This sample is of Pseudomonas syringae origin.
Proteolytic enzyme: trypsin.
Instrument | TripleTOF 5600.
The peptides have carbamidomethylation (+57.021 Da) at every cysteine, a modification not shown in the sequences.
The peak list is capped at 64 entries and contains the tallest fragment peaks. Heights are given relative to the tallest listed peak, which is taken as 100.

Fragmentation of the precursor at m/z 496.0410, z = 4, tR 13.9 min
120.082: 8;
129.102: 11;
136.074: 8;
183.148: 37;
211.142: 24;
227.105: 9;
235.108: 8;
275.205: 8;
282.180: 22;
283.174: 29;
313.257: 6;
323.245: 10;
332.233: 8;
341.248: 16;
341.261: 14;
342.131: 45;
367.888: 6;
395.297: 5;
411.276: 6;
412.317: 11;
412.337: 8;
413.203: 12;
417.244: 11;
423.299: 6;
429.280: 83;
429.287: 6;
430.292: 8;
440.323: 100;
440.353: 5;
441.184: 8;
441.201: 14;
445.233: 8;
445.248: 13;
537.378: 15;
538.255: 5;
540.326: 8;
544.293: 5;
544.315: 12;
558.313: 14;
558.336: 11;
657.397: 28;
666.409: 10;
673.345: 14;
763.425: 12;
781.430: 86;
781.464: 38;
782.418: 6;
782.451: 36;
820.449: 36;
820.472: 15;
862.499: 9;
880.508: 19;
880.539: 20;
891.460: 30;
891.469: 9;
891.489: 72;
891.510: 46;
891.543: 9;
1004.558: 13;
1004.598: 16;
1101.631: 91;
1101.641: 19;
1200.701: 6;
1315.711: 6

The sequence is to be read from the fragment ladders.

The precursor, m/z 496.0410 with charge state 4+, has neutral mass 1980.135 Da.

y-ion series, C-terminus onward, starting at 19.018 (water plus a proton):
y2 275.205: +256.187 = possibly K + K
y3 332.233: +57.028 = G
y4 429.280: +97.047 = P
y5 558.336: +129.056 = E
y6 657.397: +99.061 = V
y7 820.449: +163.052 = Y
y8 891.489: +71.040 = A
y9 1004.558: +113.069 = L/I
y10 1101.631: +97.073 = P
y11 1200.701: +99.070 = V
y12 1315.711: +115.010 = D
Intact peptide (MH+) less the final y ion: 665.43 = residues left unassigned

Here is the b series, read from the N-terminus and starting from a proton (1.007):
b(n) 341.261: +340.254 = residues left unassigned
b(n) 440.323: +99.062 = V
b(n) 537.378: +97.055 = P
b(n) 666.409: +129.031 = E
b(n) 781.430: +115.021 = D
b(n) 880.508: +99.078 = V

Result: [340.254 Da]VPEDVPLAYVEPG[256.187 Da], incomplete where a mass is shown. L is written for L/I.

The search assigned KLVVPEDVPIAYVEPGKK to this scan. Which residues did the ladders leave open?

KLV weighs 340.247, for the gap of 340.254.
KK weighs 256.190, for the gap of 256.187.
Calculated mass 1980.130 Da; observed 1980.135 Da.

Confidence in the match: 99%
Identified fragments:
m/z 440.32: b4
m/z 1101.63: y10
m/z 781.43: b7
m/z 429.28: y4
m/z 891.49: y8
m/z 342.13: internal PED
m/z 183.15: internal PI-CO
m/z 820.45: y7
m/z 283.17: internal PGK
m/z 657.40: y6
m/z 211.14: internal PI
m/z 282.18: internal PIA
m/z 880.51: b8
m/z 537.38: b5
m/z 341.26: b3
m/z 1004.56: y9
m/z 544.32: internal PIAYV
m/z 763.43: b7-H2O
m/z 558.34: y5
m/z 129.10: y1-H2O
m/z 666.41: b6
m/z 323.25: b3-H2O
m/z 862.50: b8-H2O
m/z 235.11: internal AY
m/z 332.23: y3
m/z 275.21: y2
m/z 136.07: Imm-Y
m/z 1315.71: y12
m/z 313.26: a3
m/z 1200.70: y11
m/z 423.30: b4-NH3
m/z 367.89: y10+++